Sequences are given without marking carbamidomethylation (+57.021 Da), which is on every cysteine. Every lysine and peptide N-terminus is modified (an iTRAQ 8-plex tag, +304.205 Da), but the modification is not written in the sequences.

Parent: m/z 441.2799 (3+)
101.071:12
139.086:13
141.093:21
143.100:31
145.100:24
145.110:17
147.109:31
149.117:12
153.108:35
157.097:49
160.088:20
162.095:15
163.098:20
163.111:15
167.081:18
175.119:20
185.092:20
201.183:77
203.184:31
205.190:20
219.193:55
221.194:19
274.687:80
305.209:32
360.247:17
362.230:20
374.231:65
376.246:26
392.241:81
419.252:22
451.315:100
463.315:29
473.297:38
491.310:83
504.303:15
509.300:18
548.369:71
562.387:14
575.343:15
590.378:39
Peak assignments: y1 +K = 451.32; y2 +P = 548.37; y2(2+) = 274.69; b3 +TLA = 590.38; a3 = 562.39
Peptide call: TLAPSPK
Confidence in the match: 0.80
Neutral mass: 1320.818 Da

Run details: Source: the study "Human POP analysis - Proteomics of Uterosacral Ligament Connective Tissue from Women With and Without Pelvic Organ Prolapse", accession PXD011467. Sample species: Homo sapiens. Sample conditions: material: uterosacral ligament connective tissue. Digest: trypsin. Mass spectrometer used: Q Exactive.